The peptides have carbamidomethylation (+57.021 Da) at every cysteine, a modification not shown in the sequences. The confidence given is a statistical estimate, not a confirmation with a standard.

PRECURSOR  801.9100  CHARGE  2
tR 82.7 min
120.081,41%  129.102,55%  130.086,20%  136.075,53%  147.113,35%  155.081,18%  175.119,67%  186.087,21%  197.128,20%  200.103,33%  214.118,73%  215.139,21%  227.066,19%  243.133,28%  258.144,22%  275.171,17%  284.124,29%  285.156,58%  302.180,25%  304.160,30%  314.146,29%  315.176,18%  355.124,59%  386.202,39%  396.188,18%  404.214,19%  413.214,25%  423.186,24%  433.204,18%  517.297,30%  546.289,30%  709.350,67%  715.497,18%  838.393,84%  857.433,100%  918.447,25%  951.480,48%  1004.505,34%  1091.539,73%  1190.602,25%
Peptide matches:
* VNAQVSFGPGEIEQK 0.99
Mods: none
Explained intensity: 59%
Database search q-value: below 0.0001
Protein match: Putative alpha-glucosidase (A0A3Q0KD49)
Location: 197-211
Precursor neutral mass: 1601.805 Da
Residues whose order the peaks leave open: V1-N2, G8-E11
Peak labels: {"y1": 147.113, "y2": 275.171, "y3": 404.214, "y4": 517.297, "y8": 857.433, "y9": 1004.505, "y10": 1091.539, "y11": 1190.602, "b2": 214.118, "b3": 285.156, "b4": 413.214, "y1-H2O": 129.102, "y1-NH3": 130.086, "y2-NH3": 258.144, "y3-H2O": 386.202, "b4-NH3": 396.188, "int. GP": 155.081, "int. NA": 186.087, "int. AQ": 200.103, "int. EI-CO": 215.139, "int. EI": 243.133, "int. PGE": 284.124, "int. NAQ": 314.146, "immonium F": 120.081}

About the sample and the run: The sample analysed here came from Schistosoma mansoni. The sample: material: male posterior third (back end); time: adult, 45 days after mouse infection; sex: male. Peptides were produced with trypsin as the protease.